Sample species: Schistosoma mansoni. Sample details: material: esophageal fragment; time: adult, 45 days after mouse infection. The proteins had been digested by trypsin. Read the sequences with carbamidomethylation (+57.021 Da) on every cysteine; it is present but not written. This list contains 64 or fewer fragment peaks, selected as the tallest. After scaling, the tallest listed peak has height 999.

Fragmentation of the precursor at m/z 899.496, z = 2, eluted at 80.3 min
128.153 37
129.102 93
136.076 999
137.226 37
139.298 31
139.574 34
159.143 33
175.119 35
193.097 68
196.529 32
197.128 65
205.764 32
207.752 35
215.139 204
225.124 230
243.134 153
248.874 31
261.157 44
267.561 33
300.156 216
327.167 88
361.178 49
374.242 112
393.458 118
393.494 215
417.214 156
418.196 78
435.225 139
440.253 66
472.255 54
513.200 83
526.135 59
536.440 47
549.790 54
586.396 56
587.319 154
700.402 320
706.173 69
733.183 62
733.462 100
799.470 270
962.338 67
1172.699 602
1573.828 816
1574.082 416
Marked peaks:
136.076 imm(Y)
1172.699 y11
225.124 b2-H2O
300.156 b3
215.139 a2
587.319 PSAALF internal
243.134 b2
374.242 y3
733.462 y6
129.102 y1-H2O
327.167 PSAA internal
440.253 PSAAL internal
586.396 y5
261.157 y2
Candidates, best first:
1) ELGYYPSAALFLVLNK, 0.90
Modifications: none
Calculated monoisotopic mass: 1796.9713 Da
Bonds covered: 7 of 15
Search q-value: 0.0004
Protein: UBX domain-containing protein 4 (A0A3Q0KDE0)
Measured neutral mass: 1796.977 Da
Order not fixed by the main ion series: E1-L2, P6-L10, L12-V13, N15-K16